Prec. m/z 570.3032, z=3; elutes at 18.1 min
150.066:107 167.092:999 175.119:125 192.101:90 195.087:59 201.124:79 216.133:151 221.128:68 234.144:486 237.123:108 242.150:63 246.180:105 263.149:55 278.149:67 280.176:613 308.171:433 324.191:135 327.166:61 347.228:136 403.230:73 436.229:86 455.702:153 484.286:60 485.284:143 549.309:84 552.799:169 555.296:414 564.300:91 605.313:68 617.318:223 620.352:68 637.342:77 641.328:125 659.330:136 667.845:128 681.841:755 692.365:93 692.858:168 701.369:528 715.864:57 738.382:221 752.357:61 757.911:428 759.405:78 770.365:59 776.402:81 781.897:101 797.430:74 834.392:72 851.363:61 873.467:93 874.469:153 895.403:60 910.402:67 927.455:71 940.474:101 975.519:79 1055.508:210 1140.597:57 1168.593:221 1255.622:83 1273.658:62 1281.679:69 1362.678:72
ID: H(cam)IQLAVRNDEELSK
Est. probability: 0.70
Not ruled out: (cam)-HIQLAVRNDEELSK - 0.15
Too few site-determining ions to place the modification firmly.
Peaks accounted for (best match):
a1	167.092
internal LS	201.124
y2-H2O	216.133
y2	234.144
internal IQ	242.150
a2	280.176
b2	308.171
y3	347.228
b3	436.229
b4	549.309
b9 2+	552.799
precursor-H2O 3+	564.300
y5	605.313
b10 2+	617.318
b5	620.352
y11 2+	637.342
b11 2+	681.841
y12-H2O 2+	692.365
y12-NH3 2+	692.858
y12 2+	701.369
b12 2+	738.382
y13 2+	757.911
b13 2+	781.897
b11	1362.678

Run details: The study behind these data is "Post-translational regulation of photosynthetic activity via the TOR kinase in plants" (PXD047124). The sample was sourced from Nicotiana benthamiana. Agroinfiltrated leaves; biotin-labelled proteins enriched on streptavidin beads, or GFP-fusions immunoprecipitated with anti-GFP nanobody beads; on-bead or S-trap trypsin digestion; C18 nanoLC, Q Exactive Plus positive mode, top-10 DDA. Conditions of this sample: material: leaf; treatment: AZD-8055 (TOR inhibitor); dose: 10 µM. Proteolysis was carried out with trypsin. These are HCD spectra.